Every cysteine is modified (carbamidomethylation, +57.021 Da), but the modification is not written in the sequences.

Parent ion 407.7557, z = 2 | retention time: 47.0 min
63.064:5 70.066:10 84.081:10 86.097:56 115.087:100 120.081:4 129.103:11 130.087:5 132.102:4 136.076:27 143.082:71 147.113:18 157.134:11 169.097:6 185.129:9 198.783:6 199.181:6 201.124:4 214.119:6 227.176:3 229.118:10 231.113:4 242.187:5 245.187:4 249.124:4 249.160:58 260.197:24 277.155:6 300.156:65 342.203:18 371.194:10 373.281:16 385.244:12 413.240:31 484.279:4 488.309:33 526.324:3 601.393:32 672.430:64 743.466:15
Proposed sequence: AAALDLLK
Confidence: near certain, 99%
Also possible: none in contention
Precursor error: +1.0 ppm; Matched intensity: 80%; Bond coverage: 7 of 7; From protein: V-type ATP synthase alpha chain (atpA, A0A0B7GUZ0); Location: 463-470; Neutral mass: 813.497 Da; Residues whose order the peaks leave open: none
Peak identities: 147.113 -> y1 +K | 260.197 -> y2 +L | 373.281 -> y3 +L | 488.309 -> y4 +D | 601.393 -> y5 +L | 672.430 -> y6 +A | 743.466 -> y7 +A | 143.082 -> b2 +AA | 214.119 -> b3 +A | 129.103 -> y1-H2O | 130.087 -> y1-NH3 | 242.187 -> y2-H2O | 115.087 -> a2 | 157.134 -> AL-CO internal | 185.129 -> AL internal | 199.181 -> LL-CO internal | 201.124 -> LD-CO internal | 227.176 -> LL internal | 229.118 -> LD internal | 300.156 -> ALD internal | 342.203 -> LDL internal | 371.194 -> AALD internal | 413.240 -> ALDL internal | 84.081 -> immonium K-NH3 | 86.097 -> immonium L/I

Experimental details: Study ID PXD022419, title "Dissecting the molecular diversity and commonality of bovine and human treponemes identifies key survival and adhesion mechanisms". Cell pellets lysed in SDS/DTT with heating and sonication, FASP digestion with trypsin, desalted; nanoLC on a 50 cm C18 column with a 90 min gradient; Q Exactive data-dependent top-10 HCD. The sample: organism: Treponema phagedenis; material: cell pellet. Digestion was done with trypsin. Acquisition instrument: Q Exactive.